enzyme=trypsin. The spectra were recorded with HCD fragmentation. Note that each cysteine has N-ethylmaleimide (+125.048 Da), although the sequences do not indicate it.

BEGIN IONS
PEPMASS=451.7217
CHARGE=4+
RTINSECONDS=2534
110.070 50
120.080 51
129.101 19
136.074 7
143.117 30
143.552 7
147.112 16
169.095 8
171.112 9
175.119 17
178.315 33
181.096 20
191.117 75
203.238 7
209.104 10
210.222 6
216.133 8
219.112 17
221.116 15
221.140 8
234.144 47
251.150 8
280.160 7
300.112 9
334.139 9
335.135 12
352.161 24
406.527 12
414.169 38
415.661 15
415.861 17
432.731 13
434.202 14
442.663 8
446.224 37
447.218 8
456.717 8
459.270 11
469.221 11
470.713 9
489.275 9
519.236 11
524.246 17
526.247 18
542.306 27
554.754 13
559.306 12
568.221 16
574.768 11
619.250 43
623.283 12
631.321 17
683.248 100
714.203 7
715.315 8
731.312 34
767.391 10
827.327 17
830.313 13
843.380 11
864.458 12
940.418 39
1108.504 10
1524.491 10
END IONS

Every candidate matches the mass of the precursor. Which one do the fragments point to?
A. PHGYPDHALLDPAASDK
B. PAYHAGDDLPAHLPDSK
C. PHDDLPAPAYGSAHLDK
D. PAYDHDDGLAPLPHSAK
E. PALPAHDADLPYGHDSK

Answer: B
Matches among the b and y ions: 3 for A, 21 for B, 2 for C, 2 for D and 6 for E.

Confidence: high
Peak identities:
ion	m/z
imm(H)	110.070
y1-H2O	129.101
imm(Y)	136.074
y1	147.112
b2	169.095
y2-H2O	216.133
y2	234.144
y5++	280.160
b8++	414.169
b12+++	415.861
y8++	432.731
y4	446.224
precursor-H2O++++	447.218
b4	469.221
b9++	470.713
y9++	489.275
b10++	519.236
b15+++	524.246
b11++	554.754
y5	559.306
b12++	623.283
int(PAHLPD)	631.321
y7	767.391
b8	827.327
y8	864.458
b9	940.418
b11	1108.504